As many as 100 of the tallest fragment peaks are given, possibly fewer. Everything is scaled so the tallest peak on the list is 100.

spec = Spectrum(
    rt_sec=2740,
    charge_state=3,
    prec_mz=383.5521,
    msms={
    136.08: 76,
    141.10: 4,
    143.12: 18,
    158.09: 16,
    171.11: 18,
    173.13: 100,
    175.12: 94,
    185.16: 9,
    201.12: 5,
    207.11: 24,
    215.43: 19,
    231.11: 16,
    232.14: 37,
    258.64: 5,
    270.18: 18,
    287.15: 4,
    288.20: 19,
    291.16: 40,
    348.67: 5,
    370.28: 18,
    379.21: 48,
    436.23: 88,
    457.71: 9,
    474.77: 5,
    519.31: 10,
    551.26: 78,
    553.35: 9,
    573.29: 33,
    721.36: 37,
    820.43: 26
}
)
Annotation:
y1 +R	175.12
y2 +G	232.14
y3 +F	379.21
y4 +G	436.23
y5 +N(deam)	551.26
y7 +GI	721.36
y8 +V	820.43
y9²⁺ +K	474.77
b2 +TV	201.12
y1-NH3	158.09
a2	173.13
int GI-CO	143.12
int GI	171.11
int VGI	270.18
Rank 1: TVKVGIN(deam)GFGR
How sure: 99%
Formula: C51H85N15O15 | Calculated mass: 1147.6350 Da | Mass error: -0.4 ppm | Share of listed intensity explained: 66% | Order not shown by the fragments: T1-V2, G5-I6

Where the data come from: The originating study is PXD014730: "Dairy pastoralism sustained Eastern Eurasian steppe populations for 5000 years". Sample conditions: organism: Homo sapiens (ancient); material: dental calculus; extract: demineralized, SP3 protein extraction. For digestion, trypsin was used. Mass spectrometer: Q Exactive.